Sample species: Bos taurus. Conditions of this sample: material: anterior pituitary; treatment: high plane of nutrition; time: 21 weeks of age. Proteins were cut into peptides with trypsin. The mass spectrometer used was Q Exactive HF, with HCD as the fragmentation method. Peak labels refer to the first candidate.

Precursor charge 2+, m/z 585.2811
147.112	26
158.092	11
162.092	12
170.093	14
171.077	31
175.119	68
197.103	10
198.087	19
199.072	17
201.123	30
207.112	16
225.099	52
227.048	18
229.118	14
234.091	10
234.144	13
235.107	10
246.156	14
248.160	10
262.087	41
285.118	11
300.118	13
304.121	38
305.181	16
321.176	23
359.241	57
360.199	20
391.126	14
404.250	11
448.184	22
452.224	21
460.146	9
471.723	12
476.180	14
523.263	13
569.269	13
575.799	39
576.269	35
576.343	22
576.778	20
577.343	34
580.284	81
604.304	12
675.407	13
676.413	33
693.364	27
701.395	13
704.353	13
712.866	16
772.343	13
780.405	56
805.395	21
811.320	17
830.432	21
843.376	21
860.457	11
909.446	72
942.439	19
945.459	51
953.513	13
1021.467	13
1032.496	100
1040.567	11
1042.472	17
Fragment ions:
* 175.119 = y1 +R
* 246.156 = y2 +A
* 359.241 = y3 +L
* 701.395 = y6 +NLD
* 830.432 = y7 +E
* 945.459 = y8 +D
* 1032.496 = y9 +S
* 225.099 = b2 +HS
* 811.320 = b7
* 158.092 = y1-NH3
* 197.103 = a2
* 576.269 = precursor-H2O^2
Top candidate: HSDENLDLAR (0.99)
PTMs: none | Chemical formula: C47H76N16O19 | Precursor mass error: +0.3 ppm | Intensity explained: 29% | Backbone bonds with an ion: 7 of 9 | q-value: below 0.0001 | Taxon: Bos taurus | Neutral mass: 1168.548 Da | Stretches of unproven order: N5-D7
Probable second peptide in the scan: TC(cam)ESLGAGGYR/2 at m/z 585.76, with b2 262.087, b3 391.126, y4 452.224, y5 523.263, y6 580.284, y7 693.364, y8 780.405, y9 909.446